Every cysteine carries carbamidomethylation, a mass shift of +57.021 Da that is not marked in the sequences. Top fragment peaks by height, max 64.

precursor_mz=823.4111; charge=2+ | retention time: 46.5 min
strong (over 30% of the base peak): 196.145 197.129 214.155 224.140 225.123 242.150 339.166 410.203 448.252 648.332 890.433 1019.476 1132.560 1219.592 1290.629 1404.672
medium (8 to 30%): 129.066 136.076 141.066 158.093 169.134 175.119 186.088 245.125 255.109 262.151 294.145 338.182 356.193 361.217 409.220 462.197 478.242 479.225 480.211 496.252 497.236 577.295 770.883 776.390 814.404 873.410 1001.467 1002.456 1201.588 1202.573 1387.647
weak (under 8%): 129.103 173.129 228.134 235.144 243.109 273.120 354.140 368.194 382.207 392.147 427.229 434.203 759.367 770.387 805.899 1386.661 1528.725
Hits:
- QLNASIENQAESVSR (almost certain)
PTMs: none; Calculated monoisotopic mass: 1644.8067 Da; Intensity explained: 79%; Backbone bonds with an ion: 13 of 14; Source protein: Methyl-accepting chemotaxis protein, putative (TDE_1284, Q73N71); Location: 438-452; Species: Treponema denticola
Fragment ions: 158.093 is y1-NH3; 175.119 is y1; 186.088 is internal NA; 214.155 is a2; 224.140 is b2-H2O; 225.123 is b2-NH3; 228.134 is internal LN; 242.150 is b2; 243.109 is internal NQ; 245.125 is y2-NH3; 255.109 is internal NAS-H2O; 262.151 is y2; 273.120 is internal NAS; 338.182 is b3-H2O; 339.166 is b3-NH3; 356.193 is b3; 361.217 is y3; 409.220 is b4-H2O; 410.203 is b4-NH3; 427.229 is b4; 448.252 is y4; 496.252 is b5-H2O; 497.236 is b5-NH3; 577.295 is y5; 648.332 is y6; 776.390 is y7; 814.404 is p-H2O^2; 873.410 is y8-NH3; 890.433 is y8; 1001.467 is y9-H2O; 1002.456 is y9-NH3; 1019.476 is y9; 1132.560 is y10; 1201.588 is y11-H2O; 1202.573 is y11-NH3; 1219.592 is y11; 1290.629 is y12; 1386.661 is y13-H2O; 1387.647 is y13-NH3; 1404.672 is y13

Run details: Species: Treponema denticola ATCC 35405. Label-free proteomics of Treponema denticola outer membrane vesicles and cellular fractions to localise outer membrane proteins and lipoproteins. Whole cell samples are compared with other fractions across replicates. Proteins were digested with trypsin. MS/MS on Q Exactive, fragmentation by HCD.